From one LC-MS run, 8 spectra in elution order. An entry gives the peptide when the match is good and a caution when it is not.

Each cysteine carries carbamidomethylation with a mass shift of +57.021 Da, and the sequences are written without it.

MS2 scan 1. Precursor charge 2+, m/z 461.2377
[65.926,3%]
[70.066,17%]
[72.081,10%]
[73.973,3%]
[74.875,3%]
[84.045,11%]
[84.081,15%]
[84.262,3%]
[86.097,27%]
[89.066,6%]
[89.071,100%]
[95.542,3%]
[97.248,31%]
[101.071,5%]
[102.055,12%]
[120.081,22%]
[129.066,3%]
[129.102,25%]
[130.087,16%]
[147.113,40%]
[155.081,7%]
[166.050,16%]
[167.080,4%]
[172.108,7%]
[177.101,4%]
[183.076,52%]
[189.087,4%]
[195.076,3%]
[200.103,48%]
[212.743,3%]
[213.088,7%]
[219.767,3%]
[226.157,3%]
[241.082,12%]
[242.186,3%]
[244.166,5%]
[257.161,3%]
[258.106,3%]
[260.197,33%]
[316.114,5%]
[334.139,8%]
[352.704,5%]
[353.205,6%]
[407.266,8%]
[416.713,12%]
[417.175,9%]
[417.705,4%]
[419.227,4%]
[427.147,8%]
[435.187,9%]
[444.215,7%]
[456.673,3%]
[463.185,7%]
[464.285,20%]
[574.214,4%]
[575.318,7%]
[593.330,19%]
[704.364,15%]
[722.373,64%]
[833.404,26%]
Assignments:
147.113,y1 +K
260.197,y2 +L
407.266,y3 +F
464.285,y4 +G
593.330,y5 +E
722.373,y6 +E
200.103,b2 +AQ
129.102,y1-H2O
130.087,y1-NH3
242.186,y2-H2O
575.318,y5-H2O
704.364,y6-H2O
833.404,y7-NH3
416.713,y7-H2O(2+)
183.076,b2-NH3
172.108,a2
258.106,internal-QE
316.114,internal-EEG
334.139,internal-EGF
463.185,internal-EEGF
84.045,immonium E-H2O
84.081,immonium K-NH3
86.097,immonium L/I
101.071,immonium Q
102.055,immonium E
120.081,immonium F
Sequence: AQEEGFLK 0.98

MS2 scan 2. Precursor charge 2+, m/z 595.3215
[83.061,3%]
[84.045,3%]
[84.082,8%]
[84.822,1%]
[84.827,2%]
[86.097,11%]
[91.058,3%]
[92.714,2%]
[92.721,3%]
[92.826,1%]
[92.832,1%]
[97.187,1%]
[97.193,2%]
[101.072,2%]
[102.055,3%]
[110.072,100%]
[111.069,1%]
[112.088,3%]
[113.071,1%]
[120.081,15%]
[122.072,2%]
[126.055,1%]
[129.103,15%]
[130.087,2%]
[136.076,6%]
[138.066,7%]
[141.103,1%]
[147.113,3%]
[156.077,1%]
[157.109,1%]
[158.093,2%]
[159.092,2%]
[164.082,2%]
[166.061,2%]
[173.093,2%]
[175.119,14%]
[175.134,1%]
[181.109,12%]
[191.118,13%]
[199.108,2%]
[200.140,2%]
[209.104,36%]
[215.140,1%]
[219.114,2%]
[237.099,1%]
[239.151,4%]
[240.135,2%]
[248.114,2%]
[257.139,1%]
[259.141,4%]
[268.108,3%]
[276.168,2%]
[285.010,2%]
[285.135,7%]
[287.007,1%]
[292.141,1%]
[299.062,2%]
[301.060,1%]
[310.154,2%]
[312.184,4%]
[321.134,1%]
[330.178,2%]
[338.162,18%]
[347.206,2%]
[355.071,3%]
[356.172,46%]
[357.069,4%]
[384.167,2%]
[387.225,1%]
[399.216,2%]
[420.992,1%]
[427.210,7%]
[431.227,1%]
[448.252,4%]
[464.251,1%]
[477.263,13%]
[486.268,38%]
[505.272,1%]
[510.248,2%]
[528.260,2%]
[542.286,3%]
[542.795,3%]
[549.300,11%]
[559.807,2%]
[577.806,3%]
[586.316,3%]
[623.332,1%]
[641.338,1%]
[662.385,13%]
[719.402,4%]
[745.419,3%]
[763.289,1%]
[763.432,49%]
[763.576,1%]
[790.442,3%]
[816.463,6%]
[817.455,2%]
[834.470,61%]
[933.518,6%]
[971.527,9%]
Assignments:
175.119,y1 +R
276.168,y2 +T
347.206,y3 +A
448.252,y4 +T
549.300,y5 +T
662.385,y6 +L
763.432,y7 +T
834.470,y8 +A
971.527,y9 +H
486.268,y9(2+)
559.807,y10(2+) +F
219.114,b2 +AF
356.172,b3 +H
427.210,b4 +A
528.260,b5 +T
641.338,b6 +L
157.109,y1-H2O
158.093,y1-NH3
259.141,y2-NH3
330.178,y3-NH3
431.227,y4-NH3
745.419,y7-H2O
816.463,y8-H2O
477.263,y9-H2O(2+)
338.162,b3-H2O
510.248,b5-H2O
623.332,b6-H2O
191.118,a2
399.216,a4
586.316,precursor-H2O(2+)
173.093,internal-AT
181.109,internal-HA-CO
209.104,internal-HA
215.140,internal-TL
257.139,internal-FH-CO
285.135,internal-FH
292.141,internal-HAT-H2O
310.154,internal-HAT
387.225,internal-ATLT
86.097,immonium L/I
110.072,immonium H
112.088,immonium R-NH3
120.081,immonium F
Sequence: AFHATLTTATR 0.99

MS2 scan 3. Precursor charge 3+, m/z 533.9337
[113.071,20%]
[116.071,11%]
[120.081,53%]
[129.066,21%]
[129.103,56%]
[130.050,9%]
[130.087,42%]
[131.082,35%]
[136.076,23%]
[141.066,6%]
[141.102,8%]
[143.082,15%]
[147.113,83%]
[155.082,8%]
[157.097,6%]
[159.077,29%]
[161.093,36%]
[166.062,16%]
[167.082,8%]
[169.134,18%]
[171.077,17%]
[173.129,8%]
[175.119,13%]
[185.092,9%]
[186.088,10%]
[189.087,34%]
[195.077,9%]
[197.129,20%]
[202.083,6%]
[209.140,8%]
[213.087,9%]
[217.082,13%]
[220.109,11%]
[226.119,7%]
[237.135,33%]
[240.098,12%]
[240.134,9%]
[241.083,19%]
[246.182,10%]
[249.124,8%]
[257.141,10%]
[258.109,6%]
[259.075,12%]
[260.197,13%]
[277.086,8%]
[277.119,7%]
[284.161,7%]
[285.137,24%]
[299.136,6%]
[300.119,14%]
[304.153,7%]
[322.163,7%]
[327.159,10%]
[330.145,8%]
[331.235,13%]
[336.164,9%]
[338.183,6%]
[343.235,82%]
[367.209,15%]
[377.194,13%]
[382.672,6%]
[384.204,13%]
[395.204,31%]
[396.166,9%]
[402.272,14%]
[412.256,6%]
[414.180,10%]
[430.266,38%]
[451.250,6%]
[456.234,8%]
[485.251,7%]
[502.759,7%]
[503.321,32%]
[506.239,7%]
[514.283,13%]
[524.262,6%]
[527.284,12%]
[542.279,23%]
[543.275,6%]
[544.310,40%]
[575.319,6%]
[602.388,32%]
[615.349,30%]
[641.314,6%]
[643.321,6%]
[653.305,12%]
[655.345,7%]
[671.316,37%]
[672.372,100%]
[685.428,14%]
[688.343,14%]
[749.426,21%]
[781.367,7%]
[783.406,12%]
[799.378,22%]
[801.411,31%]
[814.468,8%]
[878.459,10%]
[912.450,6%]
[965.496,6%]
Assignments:
147.113,y1 +K
246.182,y2 +V
343.235,y3 +P
430.266,y4 +S
544.310,y5 +N
615.349,y6 +A
672.372,y7 +G
801.411,y8 +E
159.077,b2 +GT
395.204,b4 +VH
542.279,b5 +F
671.316,b6 +E
336.164,b6(2+)
799.378,b7 +Q
129.103,y1-H2O
130.087,y1-NH3
412.256,y4-H2O
527.284,y5-NH3
655.345,y7-NH3
783.406,y8-H2O
912.450,y9-NH3
456.234,y9-H2O(2+)
141.066,b2-H2O
240.134,b3-H2O
377.194,b4-H2O
524.262,b5-H2O
653.305,b6-H2O
327.159,b6-H2O(2+)
781.367,b7-H2O
131.082,a2
367.209,a4
514.283,a5
643.321,a6
129.066,internal-GA
157.097,internal-SP-CO
167.082,internal-SP-H2O
169.134,internal-PV-CO
185.092,internal-SP
186.088,internal-AN
197.129,internal-PV
202.083,internal-NS
209.140,internal-VH-CO
237.135,internal-VH
240.098,internal-EQ-H2O
249.124,internal-FE-CO
257.141,internal-HF-CO
258.109,internal-EQ
277.119,internal-FE
284.161,internal-SPV
285.137,internal-HF
299.136,internal-NSP
338.183,internal-TVH
384.204,internal-VHF
396.166,internal-HFE-H2O
414.180,internal-HFE
485.251,internal-TVHF
120.081,immonium F
Sequence: GTVHFEQEGANSPVK 0.99

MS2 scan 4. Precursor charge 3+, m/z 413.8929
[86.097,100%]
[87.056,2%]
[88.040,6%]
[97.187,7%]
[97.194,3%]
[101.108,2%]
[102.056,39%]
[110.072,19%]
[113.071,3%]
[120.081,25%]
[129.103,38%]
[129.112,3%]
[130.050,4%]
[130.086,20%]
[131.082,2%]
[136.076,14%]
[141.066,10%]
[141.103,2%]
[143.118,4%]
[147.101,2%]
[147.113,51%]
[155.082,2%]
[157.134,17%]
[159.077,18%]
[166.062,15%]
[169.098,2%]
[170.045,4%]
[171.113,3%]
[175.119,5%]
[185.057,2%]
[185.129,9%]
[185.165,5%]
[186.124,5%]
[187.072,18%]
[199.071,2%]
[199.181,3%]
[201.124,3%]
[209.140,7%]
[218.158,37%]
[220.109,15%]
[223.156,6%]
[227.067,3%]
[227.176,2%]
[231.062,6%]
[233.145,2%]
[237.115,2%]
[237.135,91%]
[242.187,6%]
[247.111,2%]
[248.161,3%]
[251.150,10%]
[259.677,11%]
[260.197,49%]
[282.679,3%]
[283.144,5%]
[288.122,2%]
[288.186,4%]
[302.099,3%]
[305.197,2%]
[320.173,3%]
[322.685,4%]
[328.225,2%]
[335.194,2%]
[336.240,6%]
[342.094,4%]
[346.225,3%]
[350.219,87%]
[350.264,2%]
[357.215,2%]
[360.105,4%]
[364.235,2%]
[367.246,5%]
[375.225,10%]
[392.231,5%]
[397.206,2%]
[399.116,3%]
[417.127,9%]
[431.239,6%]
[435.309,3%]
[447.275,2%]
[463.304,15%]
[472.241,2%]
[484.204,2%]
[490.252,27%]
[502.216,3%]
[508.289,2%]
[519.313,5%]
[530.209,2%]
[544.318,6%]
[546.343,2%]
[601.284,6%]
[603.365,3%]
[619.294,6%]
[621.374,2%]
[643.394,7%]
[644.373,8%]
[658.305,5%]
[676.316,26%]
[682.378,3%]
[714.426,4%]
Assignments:
147.113,y1 +K
260.197,y2 +L
375.225,y3 +D
490.252,y4 +D
619.294,y5 +E
676.316,y6 +G
237.135,b2 +VH
350.219,b3 +I
463.304,b4 +I
282.679,b5(2+) +T
621.374,b6 +G
129.103,y1-H2O
130.086,y1-NH3
242.187,y2-H2O
357.215,y3-H2O
472.241,y4-H2O
237.115,y4-NH3(2+)
601.284,y5-H2O
658.305,y6-H2O
546.343,b5-H2O
603.365,b6-H2O
209.140,a2
435.309,a4
131.082,internal-TG-CO
141.066,internal-TG-H2O
159.077,internal-TG
187.072,internal-GE
199.181,internal-II-CO
223.156,internal-HI-CO
227.176,internal-II
231.062,internal-DD
251.150,internal-HI
288.122,internal-TGE
302.099,internal-GED
328.225,internal-IIT
342.094,internal-EDD-H2O
360.105,internal-EDD
364.235,internal-HII
417.127,internal-GEDD
86.097,immonium L/I
88.040,immonium D
101.108,immonium K
102.056,immonium E
110.072,immonium H
Sequence: VHIITGEDDLK 0.99

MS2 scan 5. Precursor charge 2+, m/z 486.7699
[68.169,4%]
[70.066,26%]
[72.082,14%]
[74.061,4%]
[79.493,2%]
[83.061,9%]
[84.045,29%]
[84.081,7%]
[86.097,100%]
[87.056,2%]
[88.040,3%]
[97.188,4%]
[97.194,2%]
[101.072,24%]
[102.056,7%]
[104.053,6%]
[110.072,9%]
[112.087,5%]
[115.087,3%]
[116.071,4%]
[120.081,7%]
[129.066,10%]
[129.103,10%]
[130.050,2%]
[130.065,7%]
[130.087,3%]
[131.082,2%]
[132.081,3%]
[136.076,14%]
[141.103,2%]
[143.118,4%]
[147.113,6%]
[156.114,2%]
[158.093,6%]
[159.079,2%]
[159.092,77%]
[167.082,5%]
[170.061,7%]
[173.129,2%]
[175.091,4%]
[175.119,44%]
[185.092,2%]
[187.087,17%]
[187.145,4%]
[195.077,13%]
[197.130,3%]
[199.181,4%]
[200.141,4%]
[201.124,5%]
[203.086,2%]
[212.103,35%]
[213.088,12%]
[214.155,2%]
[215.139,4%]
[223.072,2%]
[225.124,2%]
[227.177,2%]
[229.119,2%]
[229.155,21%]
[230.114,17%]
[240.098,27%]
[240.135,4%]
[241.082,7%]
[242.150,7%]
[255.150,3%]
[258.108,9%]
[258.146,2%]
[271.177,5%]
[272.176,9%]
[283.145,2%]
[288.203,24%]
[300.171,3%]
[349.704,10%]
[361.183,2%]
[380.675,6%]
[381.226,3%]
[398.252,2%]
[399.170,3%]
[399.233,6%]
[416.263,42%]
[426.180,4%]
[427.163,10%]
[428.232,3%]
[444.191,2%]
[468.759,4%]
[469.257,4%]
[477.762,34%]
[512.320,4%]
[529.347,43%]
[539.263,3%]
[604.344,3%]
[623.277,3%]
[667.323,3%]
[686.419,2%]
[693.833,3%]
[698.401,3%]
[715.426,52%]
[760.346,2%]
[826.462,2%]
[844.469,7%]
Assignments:
175.119,y1 +R
288.203,y2 +I
416.263,y3 +Q
529.347,y4 +L
715.426,y5 +W
844.469,y6 +E
258.108,b2 +QE
444.191,b3 +W
158.093,y1-NH3
271.177,y2-NH3
398.252,y3-H2O
399.233,y3-NH3
512.320,y4-NH3
698.401,y5-NH3
349.704,y5-NH3(2+)
826.462,y6-H2O
240.098,b2-H2O
241.082,b2-NH3
426.180,b3-H2O
427.163,b3-NH3
539.263,b4-H2O
667.323,b5-H2O
101.072,a1
230.114,a2
477.762,precursor-H2O(2+)
214.155,internal-LQ-CO
242.150,internal-LQ
272.176,internal-WL-CO
300.171,internal-WL
428.232,internal-WLQ
84.045,immonium E-H2O
86.097,immonium L/I
102.056,immonium E
112.087,immonium R-NH3
159.092,immonium W
Sequence: QEWLQIR 0.95

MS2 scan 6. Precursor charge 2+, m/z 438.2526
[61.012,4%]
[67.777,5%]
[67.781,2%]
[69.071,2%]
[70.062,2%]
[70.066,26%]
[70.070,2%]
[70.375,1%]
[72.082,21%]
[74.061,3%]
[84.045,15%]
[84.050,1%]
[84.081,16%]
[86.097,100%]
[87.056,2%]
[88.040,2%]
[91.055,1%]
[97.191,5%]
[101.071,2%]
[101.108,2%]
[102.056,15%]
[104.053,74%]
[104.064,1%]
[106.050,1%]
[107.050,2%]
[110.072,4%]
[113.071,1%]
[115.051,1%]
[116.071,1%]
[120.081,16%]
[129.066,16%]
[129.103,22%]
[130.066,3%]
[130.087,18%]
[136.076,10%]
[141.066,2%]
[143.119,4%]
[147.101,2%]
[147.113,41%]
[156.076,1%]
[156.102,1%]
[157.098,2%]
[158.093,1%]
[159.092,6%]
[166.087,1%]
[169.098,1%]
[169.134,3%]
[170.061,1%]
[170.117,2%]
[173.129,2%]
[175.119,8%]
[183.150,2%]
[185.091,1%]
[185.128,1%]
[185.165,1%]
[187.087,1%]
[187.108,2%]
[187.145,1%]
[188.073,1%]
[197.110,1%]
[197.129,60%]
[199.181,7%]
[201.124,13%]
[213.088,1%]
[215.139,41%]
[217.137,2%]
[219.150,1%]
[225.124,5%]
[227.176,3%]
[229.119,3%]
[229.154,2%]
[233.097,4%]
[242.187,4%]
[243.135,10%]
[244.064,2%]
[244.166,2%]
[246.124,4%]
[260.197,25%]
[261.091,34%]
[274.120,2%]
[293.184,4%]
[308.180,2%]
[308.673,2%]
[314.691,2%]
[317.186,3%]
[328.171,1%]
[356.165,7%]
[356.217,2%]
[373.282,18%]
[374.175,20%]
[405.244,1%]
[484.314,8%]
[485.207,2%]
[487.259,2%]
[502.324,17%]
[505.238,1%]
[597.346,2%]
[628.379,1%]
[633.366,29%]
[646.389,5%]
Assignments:
147.113,y1 +K
260.197,y2 +L
373.282,y3 +L
502.324,y4 +E
633.366,y5 +M
317.186,y5(2+)
243.135,b2 +EI
374.175,b3 +M
129.103,y1-H2O
130.087,y1-NH3
242.187,y2-H2O
484.314,y4-H2O
308.180,y5-H2O(2+)
308.673,y5-NH3(2+)
225.124,b2-H2O
356.165,b3-H2O
485.207,b4-H2O
102.056,a1
215.139,a2
199.181,internal-LL-CO
227.176,internal-LL
233.097,internal-ME-CO
261.091,internal-ME
356.217,internal-ELL
487.259,internal-IMEL
84.045,immonium E-H2O
84.081,immonium K-NH3
86.097,immonium L/I
101.108,immonium K
104.053,immonium M
Sequence: EIMELLK 0.80; something else 0.20

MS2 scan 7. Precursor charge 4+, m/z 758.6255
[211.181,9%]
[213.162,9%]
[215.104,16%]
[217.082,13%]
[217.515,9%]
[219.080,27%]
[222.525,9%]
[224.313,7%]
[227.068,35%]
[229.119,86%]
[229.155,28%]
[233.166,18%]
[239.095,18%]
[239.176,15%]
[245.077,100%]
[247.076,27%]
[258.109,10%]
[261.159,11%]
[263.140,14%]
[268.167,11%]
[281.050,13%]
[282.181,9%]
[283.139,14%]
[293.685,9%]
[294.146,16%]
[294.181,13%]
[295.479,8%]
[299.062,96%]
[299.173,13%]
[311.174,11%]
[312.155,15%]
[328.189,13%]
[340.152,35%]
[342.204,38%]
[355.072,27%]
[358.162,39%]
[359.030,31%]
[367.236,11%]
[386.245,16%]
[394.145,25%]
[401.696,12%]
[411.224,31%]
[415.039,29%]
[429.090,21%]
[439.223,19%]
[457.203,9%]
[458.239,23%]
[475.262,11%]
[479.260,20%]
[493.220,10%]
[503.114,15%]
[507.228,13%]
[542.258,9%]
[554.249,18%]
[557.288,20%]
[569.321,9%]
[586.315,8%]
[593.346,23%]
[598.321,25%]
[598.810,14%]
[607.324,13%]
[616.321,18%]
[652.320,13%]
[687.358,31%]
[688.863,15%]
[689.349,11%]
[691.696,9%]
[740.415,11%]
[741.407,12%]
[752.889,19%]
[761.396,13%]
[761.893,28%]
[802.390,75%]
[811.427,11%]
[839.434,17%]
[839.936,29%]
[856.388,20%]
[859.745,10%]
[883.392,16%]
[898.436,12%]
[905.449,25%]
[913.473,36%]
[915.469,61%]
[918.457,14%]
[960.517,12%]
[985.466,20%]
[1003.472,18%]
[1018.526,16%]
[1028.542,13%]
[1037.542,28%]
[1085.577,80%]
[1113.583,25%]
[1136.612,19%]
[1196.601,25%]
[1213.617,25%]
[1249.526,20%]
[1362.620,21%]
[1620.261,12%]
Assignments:
294.181,y2 +FK
479.260,y4 +GQ
616.321,y5 +H
687.358,y6 +A
802.390,y7 +D
401.696,y7(2+)
915.469,y8 +I
458.239,y8(2+)
1028.542,y9 +L
1085.577,y10 +G
1213.617,y11 +Q
607.324,y11(2+)
985.466,y17(2+)
245.077,b2 +ED
358.162,b3 +L
898.436,y8-NH3
1196.601,y11-NH3
598.321,y11-H2O(2+)
598.810,y11-NH3(2+)
227.068,b2-H2O
340.152,b3-H2O
439.223,b4-H2O
554.249,b5-H2O
217.082,a2
299.173,internal-IQG
328.189,internal-DLV
342.204,internal-LID
394.145,internal-DMF
507.228,internal-DMFI
Sequence: EDLVDMFIVHTM[+15.9949]EEIQGLIDAHGQFK 0.70; EDLVDM[+15.9949]FIVHTMEEIQGLIDAHGQFK 0.20
Same sequence; the site is what is uncertain.

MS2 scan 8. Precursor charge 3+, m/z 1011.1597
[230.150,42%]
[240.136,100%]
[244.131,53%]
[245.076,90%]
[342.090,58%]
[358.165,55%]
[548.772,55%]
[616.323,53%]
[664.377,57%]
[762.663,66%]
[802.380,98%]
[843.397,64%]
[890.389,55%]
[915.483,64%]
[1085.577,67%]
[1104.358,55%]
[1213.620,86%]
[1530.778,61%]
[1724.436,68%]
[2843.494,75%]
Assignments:
240.136,y4(2+)
616.323,y5 +H
802.380,y7 +DA
915.483,y8 +I
1085.577,y10 +GL
1213.620,y11 +Q
245.076,b2 +ED
358.165,b3 +L
Sequence: EDLVDM[+15.9949]FIVHTMEEIQGLIDAHGQFK 0.55; EDLVDMFIVHTM[+15.9949]EEIQGLIDAHGQFK 0.35
Same sequence; the site is what is uncertain.

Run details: The proteins underwent trypsin digestion. Spectrometer: Q Exactive HF.